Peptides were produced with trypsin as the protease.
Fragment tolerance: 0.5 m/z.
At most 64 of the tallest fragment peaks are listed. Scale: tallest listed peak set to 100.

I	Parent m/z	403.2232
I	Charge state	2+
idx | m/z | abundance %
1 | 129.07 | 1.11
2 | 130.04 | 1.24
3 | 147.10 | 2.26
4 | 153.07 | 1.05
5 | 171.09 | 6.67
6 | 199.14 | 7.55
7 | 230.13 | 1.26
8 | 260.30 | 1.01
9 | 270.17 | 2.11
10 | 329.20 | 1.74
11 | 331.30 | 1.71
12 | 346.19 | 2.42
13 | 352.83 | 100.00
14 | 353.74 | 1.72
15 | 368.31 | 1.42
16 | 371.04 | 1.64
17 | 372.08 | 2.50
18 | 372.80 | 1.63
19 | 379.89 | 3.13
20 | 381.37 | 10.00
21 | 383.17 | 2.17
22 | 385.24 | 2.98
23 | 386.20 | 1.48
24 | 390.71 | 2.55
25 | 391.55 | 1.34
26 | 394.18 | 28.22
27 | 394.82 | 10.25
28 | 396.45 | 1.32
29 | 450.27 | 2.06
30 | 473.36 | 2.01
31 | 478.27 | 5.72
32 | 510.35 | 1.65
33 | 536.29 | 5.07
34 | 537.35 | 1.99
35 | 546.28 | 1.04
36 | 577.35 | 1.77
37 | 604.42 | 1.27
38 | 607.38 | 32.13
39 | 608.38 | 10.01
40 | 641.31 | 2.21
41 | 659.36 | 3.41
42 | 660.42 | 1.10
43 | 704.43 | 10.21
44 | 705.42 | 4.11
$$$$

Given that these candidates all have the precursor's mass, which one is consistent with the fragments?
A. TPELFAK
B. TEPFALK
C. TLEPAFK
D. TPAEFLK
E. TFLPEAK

TPAEFLK, choice D.

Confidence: 99%
Ions assigned: 147.10 is y1, 171.09 is a2, 199.14 is b2, 270.17 is b3, 352.83 is y6++, 394.18 is p-H2O++, 536.29 is y4, 537.35 is y4 isotope, 607.38 is y5, 608.38 is y5 isotope, 641.31 is b6-H2O, 659.36 is b6, 660.42 is b6 isotope, 704.43 is y6, 705.42 is y6 isotope